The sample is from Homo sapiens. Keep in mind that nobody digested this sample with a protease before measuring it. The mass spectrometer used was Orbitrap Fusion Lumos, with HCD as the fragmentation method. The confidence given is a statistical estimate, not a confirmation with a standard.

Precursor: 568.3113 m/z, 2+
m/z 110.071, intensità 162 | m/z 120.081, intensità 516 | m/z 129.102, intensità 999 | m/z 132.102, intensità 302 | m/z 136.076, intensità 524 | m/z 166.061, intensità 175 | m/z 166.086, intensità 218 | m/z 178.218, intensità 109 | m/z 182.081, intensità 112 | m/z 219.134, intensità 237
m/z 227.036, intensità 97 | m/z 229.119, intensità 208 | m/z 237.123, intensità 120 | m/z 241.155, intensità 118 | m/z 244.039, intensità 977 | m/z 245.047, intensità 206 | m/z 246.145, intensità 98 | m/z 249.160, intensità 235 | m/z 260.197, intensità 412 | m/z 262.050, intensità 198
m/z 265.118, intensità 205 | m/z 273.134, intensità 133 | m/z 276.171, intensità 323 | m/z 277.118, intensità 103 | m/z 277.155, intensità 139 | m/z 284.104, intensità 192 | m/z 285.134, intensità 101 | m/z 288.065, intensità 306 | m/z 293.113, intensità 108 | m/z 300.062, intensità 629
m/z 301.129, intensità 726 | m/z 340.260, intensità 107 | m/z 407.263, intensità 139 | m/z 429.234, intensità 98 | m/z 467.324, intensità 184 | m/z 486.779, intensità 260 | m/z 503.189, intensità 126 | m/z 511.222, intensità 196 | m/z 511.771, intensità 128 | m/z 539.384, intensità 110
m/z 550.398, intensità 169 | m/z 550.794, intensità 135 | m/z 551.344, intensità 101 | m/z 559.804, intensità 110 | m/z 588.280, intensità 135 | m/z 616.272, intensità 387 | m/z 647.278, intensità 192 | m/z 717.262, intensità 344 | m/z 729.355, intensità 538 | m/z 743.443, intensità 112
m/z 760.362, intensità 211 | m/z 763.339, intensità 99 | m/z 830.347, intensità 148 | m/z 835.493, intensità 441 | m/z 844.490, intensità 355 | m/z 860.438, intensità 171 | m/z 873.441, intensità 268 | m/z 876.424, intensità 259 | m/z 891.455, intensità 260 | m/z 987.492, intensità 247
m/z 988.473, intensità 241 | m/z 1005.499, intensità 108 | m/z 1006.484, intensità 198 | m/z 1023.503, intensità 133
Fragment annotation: 132.10: y1 +L, 260.20: y2 +K, 407.26: y3 +F, 835.49: y7, 486.78: y8²⁺ +H, 301.13: b2 +YH, 503.19: b4 +SD, 616.27: b5 +I, 729.36: b6 +I, 876.42: b7 +F, 987.49: b8-NH3, 273.13: a2, 588.28: a5, 429.23: int SDII, 110.07: imm H, 120.08: imm F, 136.08: imm Y
Proposed sequence: YHSDIIFKL (confidence 0.99)
Calculated monoisotopic mass: 1134.6073 Da
Mass error: +0.6 ppm
Explained intensity: 34%
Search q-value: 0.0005
From protein: Cytochrome P450 4X1 (CYP4X1, Q8N118)
Residues: 232-240